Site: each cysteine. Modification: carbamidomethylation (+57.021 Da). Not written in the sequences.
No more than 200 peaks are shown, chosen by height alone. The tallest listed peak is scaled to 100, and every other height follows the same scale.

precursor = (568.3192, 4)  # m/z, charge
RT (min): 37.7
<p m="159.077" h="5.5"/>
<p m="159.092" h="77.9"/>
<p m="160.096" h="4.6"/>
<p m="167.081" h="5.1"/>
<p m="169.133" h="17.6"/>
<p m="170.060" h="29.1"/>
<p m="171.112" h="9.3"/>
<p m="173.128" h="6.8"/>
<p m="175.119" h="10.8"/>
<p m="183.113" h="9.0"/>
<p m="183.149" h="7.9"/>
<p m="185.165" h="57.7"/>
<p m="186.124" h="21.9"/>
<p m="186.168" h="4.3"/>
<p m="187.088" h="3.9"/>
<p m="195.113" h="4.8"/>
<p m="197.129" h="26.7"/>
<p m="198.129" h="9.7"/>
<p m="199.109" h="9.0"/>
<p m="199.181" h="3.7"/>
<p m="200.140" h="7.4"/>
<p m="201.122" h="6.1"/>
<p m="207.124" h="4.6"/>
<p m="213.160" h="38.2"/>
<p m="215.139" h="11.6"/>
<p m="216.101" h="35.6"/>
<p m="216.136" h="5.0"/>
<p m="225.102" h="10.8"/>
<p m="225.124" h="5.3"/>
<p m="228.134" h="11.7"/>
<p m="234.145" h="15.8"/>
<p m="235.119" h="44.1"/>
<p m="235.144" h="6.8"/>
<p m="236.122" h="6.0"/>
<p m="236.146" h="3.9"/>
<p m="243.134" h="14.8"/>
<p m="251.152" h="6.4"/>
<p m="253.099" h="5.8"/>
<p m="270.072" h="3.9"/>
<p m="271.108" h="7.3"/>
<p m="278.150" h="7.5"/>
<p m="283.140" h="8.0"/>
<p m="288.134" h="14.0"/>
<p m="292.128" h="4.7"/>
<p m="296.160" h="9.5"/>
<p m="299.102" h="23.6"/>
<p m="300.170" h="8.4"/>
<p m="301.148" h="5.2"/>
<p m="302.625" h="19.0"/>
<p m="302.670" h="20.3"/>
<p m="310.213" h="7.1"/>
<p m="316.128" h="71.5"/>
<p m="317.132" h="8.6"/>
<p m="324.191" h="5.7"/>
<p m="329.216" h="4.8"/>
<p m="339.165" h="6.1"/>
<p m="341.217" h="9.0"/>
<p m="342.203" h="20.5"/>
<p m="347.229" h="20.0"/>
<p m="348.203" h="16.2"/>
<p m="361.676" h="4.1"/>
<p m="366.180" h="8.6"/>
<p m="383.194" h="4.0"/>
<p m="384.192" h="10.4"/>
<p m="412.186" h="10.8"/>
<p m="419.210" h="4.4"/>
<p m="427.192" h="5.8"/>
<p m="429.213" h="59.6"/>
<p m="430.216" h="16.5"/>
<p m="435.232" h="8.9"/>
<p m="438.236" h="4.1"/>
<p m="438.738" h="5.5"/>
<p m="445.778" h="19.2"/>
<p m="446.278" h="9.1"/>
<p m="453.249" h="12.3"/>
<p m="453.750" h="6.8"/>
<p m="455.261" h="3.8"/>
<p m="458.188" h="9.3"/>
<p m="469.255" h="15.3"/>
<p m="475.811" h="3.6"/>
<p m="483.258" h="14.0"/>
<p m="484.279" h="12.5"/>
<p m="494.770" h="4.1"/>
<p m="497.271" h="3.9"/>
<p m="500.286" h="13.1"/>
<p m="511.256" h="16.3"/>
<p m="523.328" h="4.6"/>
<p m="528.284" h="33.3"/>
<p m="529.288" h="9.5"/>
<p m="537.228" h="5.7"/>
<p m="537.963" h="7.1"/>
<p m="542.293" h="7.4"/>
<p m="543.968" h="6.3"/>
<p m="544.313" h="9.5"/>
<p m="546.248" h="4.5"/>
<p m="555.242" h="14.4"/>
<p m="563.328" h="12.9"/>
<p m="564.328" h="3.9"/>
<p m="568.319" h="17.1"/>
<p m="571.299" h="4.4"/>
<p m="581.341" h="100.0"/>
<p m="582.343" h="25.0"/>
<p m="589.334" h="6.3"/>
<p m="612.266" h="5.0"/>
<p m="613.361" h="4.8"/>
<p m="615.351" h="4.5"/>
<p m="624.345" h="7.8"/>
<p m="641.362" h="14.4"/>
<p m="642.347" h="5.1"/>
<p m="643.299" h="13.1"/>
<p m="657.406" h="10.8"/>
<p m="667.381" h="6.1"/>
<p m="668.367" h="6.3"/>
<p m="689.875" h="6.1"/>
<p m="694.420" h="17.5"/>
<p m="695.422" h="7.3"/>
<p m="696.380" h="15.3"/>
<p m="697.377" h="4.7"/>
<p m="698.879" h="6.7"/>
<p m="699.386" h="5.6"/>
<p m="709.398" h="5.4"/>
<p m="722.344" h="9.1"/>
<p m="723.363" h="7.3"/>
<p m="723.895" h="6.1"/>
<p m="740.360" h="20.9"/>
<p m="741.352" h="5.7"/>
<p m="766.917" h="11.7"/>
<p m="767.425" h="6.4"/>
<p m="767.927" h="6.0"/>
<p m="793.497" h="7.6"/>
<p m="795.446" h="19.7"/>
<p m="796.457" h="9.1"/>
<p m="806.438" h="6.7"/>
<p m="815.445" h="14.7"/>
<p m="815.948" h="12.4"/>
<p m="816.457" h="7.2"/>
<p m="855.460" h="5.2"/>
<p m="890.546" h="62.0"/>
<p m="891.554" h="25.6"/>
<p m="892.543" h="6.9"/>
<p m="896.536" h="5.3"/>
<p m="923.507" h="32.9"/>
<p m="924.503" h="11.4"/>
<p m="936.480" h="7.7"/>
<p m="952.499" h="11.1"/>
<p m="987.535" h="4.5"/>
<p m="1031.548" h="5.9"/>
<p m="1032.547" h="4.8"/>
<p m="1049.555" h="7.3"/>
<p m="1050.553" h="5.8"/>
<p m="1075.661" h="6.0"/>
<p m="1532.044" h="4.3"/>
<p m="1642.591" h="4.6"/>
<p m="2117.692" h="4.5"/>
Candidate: WELVIPPTSGDGKPVIPHLSK (99%)
Calculated mass: 2269.2471 Da | Precursor error: +0.3 ppm | Bond coverage: 13 of 20 | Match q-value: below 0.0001 | From protein: 1,4-alpha-glucan branching enzyme (EmuJ_000239850, A0A087W1Q2) | Protein positions: 109-129 | Precursor neutral mass: 2269.248 Da
Matched peaks:
* 159.092 = immonium W
* 160.096 = immonium W M+1
* 216.136 = y2-H2O
* 234.145 = y2
* 278.150 = int(PPT-H2O)
* 288.134 = a2
* 296.160 = int(PPT)
* 301.148 = int(DGK)
* 310.213 = int(VIP)
* 316.128 = b2
* 317.132 = b2 M+1
* 324.191 = int(ELV-H2O)
* 329.216 = y3-H2O
* 342.203 = int(ELV)
* 347.229 = y3
* 348.203 = int(IPH)
* 383.194 = int(PPTS)
* 429.213 = b3
* 430.216 = b3 M+1
* 435.232 = int(PHLS)
* 445.778 = y8++
* 446.278 = y8++ M+1
* 458.188 = int(PTSGD)
* 484.279 = y4
* 500.286 = a4
* 528.284 = b4
* 529.288 = b4 M+1
* 543.968 = y16+++
* 555.242 = int(PPTSGD)
* 563.328 = y5-H2O
* 564.328 = y5-H2O M+1
* 568.319 = p++++
* 581.341 = y5
* 582.343 = y5 M+1
* 615.351 = y12-H2O++
* 641.362 = b5
* 657.406 = int(PVIPHL)
* 694.420 = y6
* 695.422 = y6 M+1
* 709.398 = y14-H2O++
* 766.917 = y15++
* 767.425 = y15++ M+1
* 767.927 = y15++ M+2
* 793.497 = y7
* 806.438 = y16-H2O++
* 815.445 = y16++
* 815.948 = y16++ M+1
* 890.546 = y8
* 891.554 = y8 M+1
* 1075.661 = y10

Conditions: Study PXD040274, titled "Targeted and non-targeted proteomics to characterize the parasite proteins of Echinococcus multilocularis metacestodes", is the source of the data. The material is from Echinococcus multilocularis. Recorded for this sample: material: metacestode vesicle tissue; method: nanoLC C18, Q Exactive, data-dependent label-free. enzyme=trypsin. The spectra were recorded with HCD fragmentation.